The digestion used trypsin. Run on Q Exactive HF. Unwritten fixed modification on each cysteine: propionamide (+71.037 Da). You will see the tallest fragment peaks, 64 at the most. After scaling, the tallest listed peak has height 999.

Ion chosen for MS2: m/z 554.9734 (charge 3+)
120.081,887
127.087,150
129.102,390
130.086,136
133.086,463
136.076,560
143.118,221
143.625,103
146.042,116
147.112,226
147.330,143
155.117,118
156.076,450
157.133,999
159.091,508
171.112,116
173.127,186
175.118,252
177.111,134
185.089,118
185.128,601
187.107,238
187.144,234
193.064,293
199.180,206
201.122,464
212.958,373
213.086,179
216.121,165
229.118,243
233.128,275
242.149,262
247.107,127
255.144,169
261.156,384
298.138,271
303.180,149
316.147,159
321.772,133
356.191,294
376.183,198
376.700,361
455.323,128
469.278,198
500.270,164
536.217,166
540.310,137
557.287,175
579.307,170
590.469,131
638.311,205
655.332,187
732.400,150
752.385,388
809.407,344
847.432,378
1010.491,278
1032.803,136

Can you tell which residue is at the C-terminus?
Histidine (H)

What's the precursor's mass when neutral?
A neutral mass of 1661.898 Da follows from (m/z − 1.00728) × 3.

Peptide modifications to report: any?
The answer is no.

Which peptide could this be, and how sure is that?
ALLDSLQLGPDALTVH
Reliability: very strong
Lower-ranked matches: none found

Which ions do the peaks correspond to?
y1 at 156.076, y2 at 255.144, y3 at 356.191, y4 at 469.278, y5 at 540.310, y6 at 655.332, y7 at 752.385, y7^2 at 376.700, y8 at 809.407, b2 at 185.128, b5 at 500.270, a2 at 157.133, internal LDS-H2O at 298.138, internal LDS at 316.147

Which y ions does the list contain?
y1, y2, y3, y4, y5, y6, y7 and y8.